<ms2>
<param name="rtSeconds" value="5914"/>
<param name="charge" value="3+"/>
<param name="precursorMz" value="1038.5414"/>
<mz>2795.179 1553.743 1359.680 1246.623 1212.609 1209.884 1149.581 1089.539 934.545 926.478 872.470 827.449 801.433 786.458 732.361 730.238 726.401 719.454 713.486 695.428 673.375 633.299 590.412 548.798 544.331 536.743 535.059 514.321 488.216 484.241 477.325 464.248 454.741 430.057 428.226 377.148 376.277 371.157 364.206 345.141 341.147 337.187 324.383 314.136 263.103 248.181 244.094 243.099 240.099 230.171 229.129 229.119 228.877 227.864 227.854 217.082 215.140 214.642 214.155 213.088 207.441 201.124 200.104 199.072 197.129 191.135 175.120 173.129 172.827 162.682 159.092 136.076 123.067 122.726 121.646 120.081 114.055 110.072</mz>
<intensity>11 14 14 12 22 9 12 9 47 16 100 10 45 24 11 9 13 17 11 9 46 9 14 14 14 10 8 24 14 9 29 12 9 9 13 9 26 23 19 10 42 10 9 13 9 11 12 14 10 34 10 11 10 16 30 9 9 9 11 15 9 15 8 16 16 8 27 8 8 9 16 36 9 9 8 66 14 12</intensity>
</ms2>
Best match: [TMT6plex]-SGAVEQAPAGDFASSLSEFVSQELTK[TMT6plex] (prob. 0.90)
PTMs: a TMT 6/10/11-plex tag on the N-terminus and a TMT 6/10/11-plex tag on K26 | Formula: C131[13C]8H219N31[15N]2O47 | Calculated mass: 3112.5970 Da | Share of listed intensity explained: 42% | Source protein: LD07532p (wal, Q7KLW5) | Position in protein: 191-216 | Protein's organism: Drosophila melanogaster | Neutral mass: 3112.602 Da
Peaks accounted for:
120.08	F immonium
230.17	tag ion
244.09	int(AGD)
341.15	int(PAGD)
345.14	int(SQE)
376.28	y1
477.33	y2
488.22	int(PAGDF)
544.33	b4
590.41	y3
673.38	b5
719.45	y4
801.43	b6
872.47	b7
934.55	y6
1212.61	b11
1359.68	b12

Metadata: This sample is of Drosophila melanogaster origin. Conditions of this sample: extract: iPOND streptavidin pull-down of EdU-labelled nascent chromatin; multiplexed conditions: EdU pulse and thymidine chase replicates. Digested with trypsin. For these spectra the fragmentation method was HCD.